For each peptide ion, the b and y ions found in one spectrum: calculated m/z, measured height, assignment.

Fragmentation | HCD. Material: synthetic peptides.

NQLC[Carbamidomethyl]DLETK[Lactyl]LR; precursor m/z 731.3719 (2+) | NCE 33
175.119:33% = y1+;
243.109:100% = b2+;
288.203:12% = y2+;
356.193:33% = b3+;
488.319:10% = y3+;
589.367:42% = y4+;
718.409:46% = y5+;
831.493:56% = y6+;
946.520:65% = y7+;
1287.625:4% = b10+

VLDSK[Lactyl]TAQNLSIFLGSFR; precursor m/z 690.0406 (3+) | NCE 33
175.119:14% = y1+;
213.160:15% = b2+;
322.187:4% = y2+;
328.187:6% = b3+;
409.219:10% = y3+;
466.241:90% = y4+;
515.264:3% = b9++;
571.806:4% = b10++;
579.325:56% = y5+;
615.322:9% = b11++;
615.335:9% = b5+;
716.383:12% = b6+;
726.393:100% = y6+;
727.394:34% = y13++;
787.420:7% = b7+;
839.477:45% = y7+;
915.478:15% = b8+;
926.509:94% = y8+;
1029.521:15% = b9+;
1039.594:8% = y9+;
1142.605:6% = b10+;
1153.636:10% = y10+;
1229.637:4% = b11+

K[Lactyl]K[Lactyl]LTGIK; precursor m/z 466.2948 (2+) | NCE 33
147.113:94% = y1+;
260.197:14% = y2+;
317.218:36% = y3+;
336.700:1% = b5++;
366.237:1% = y6++;
401.239:61% = b2+;
418.266:56% = y4+;
514.324:27% = b3+;
531.350:100% = y5+;
615.371:6% = b4+;
672.393:22% = b5+;
731.466:77% = y6+;
785.477:3% = b6+

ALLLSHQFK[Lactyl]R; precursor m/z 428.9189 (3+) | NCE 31
175.119:23% = y1+;
185.128:49% = b2+;
298.213:9% = b3+;
375.235:4% = y2+;
394.214:56% = y5++;
437.730:78% = y6++;
494.272:49% = y7++;
522.303:22% = y3+;
550.814:100% = y8++;
607.356:11% = y9++;
650.362:52% = y4+;
787.421:13% = y5+;
874.453:32% = y6+;
987.537:5% = y7+;
1100.621:1% = y8+

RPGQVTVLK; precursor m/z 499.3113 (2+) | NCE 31
147.113:100% = y1+;
220.124:1% = b4++;
254.161:1% = b2+;
260.197:54% = y2+;
269.658:3% = b5++;
320.182:14% = b6++;
359.265:4% = y3+;
369.716:10% = b7++;
439.241:7% = b4+;
460.313:4% = y4+;
538.310:10% = b5+;
559.381:1% = y5+;
639.357:26% = b6+;
687.440:1% = y6+;
738.426:75% = b7+;
744.461:3% = y7+;
841.514:5% = y8+;
851.510:44% = b8+

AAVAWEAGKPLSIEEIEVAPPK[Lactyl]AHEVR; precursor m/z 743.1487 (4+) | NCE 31
143.081:10% = b2+;
175.119:46% = y1+;
202.119:9% = y3++;
242.150:25% = b3+;
270.648:1% = y4++;
274.187:16% = y2+;
306.167:2% = y5++;
313.187:25% = b4+;
454.751:17% = y7++;
473.265:4% = y12+++;
491.261:2% = b10++;
499.266:8% = b5+;
503.277:100% = y8++;
516.279:24% = y13+++;
538.796:32% = y9++;
540.289:11% = y4+;
588.330:6% = y10++;
591.319:23% = b12++;
611.326:19% = y5+;
652.852:7% = y11++;
699.346:2% = b7+;
756.367:4% = b8+;
776.904:3% = b15++;
781.429:1% = y21+++;
811.442:2% = y6+;
884.462:18% = b9+;
908.495:19% = y7+;
938.494:3% = y16++;
1005.548:57% = y8+;
1031.546:65% = b20++;
1076.585:18% = y9+;
1094.599:3% = b11+;
1171.639:7% = y21++;
1175.653:4% = y10+;
1181.631:4% = b12+;
1294.715:1% = b13+;
1304.696:6% = y11+;
1423.758:6% = b14+

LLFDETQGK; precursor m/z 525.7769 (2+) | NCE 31
147.113:28% = y1+;
204.134:15% = y2+;
227.175:35% = b2+;
332.193:8% = y3+;
339.159:6% = y6++;
412.693:4% = y7++;
433.241:23% = y4+;
562.283:17% = y5+;
618.313:1% = b5+;
677.310:35% = y6+;
824.378:100% = y7+;
937.463:26% = y8+

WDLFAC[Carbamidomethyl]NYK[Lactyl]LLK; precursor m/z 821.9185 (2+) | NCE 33
147.113:38% = y1+;
260.197:24% = y2+;
302.114:100% = b2+;
373.281:10% = y3+;
415.198:23% = b3+;
573.397:14% = y4+;
736.460:8% = y5+;
850.503:8% = y6+

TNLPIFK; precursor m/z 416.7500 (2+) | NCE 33
147.113:34% = y1+;
216.098:78% = b2+;
252.663:6% = y4++;
294.181:100% = y2+;
329.182:2% = b3+;
407.265:13% = y3+;
504.318:71% = y4+;
617.402:22% = y5+;
731.445:7% = y6+

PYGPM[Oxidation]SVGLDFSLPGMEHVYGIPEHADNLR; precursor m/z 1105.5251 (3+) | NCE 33
175.119:26% = y1+;
261.123:10% = b2+;
318.145:12% = b3+;
402.246:23% = y3+;
517.273:7% = y4+;
588.310:8% = y5+;
725.369:18% = y6+;
760.884:9% = y13++;
951.464:89% = y8+;
967.963:33% = y17++;
1033.466:10% = b10+;
1064.548:12% = y9+;
1121.570:32% = y10+;
1141.555:16% = y20++;
1199.068:8% = y21++;
1284.121:13% = y23++;
1284.633:100% = y11+;
1383.702:22% = y12+;
1934.918:9% = y17+

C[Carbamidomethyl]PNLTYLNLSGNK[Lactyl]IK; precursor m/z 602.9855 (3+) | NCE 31
147.113:32% = y1+;
260.197:11% = y2+;
359.708:7% = y6++;
460.313:11% = y3+;
529.814:1% = y9++;
574.356:11% = y4+;
586.265:2% = b5+;
631.377:57% = y5+;
718.409:100% = y6+;
718.411:100% = y12++;
830.922:8% = b14++;
831.493:17% = y7+;
945.536:27% = y8+;
1089.540:1% = b9+

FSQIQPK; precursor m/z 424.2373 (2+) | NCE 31
147.113:15% = y1+;
235.108:31% = b2+;
244.166:99% = y2+;
307.187:4% = y5++;
350.703:4% = y6++;
363.166:10% = b3+;
372.224:16% = y3+;
476.250:3% = b4+;
485.308:41% = y4+;
604.309:2% = b5+;
613.367:47% = y5+;
700.399:100% = y6+

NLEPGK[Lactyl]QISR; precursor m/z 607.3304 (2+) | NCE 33
175.119:6% = y1+;
228.134:25% = b2+;
262.151:4% = y2+;
352.208:1% = y5++;
357.177:16% = b3+;
375.235:3% = y3+;
380.719:1% = y6++;
429.246:24% = y7++;
503.294:6% = y4+;
703.410:2% = y5+;
760.431:7% = y6+;
857.484:100% = y7+;
986.527:19% = y8+

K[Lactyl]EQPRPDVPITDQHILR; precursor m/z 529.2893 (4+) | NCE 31
175.119:100% = y1+;
269.677:17% = y4++;
270.149:7% = b6+++;
288.203:50% = y2+;
330.166:50% = b2+;
333.706:4% = y5++;
356.193:8% = b5++;
364.877:15% = y9+++;
391.219:36% = y6++;
401.287:45% = y3+;
441.743:16% = y7++;
458.225:44% = b3+;
462.233:31% = b7++;
498.285:28% = y8++;
538.346:41% = y4+;
546.812:32% = y9++;
552.978:29% = y14+++;
560.293:26% = b9++;
595.664:47% = y15+++;
596.346:14% = y10++;
616.835:13% = b10++;
638.678:8% = y16+++;
666.405:34% = y5+;
781.432:28% = y6+;
882.479:32% = y7+;
892.992:10% = y15++;
923.458:24% = b7+;
970.515:5% = b16++;
995.563:30% = y8+;
1022.527:25% = b8+;
1092.616:10% = y9+;
1119.579:12% = b9+;
1191.684:3% = y10+;
1232.663:1% = b10+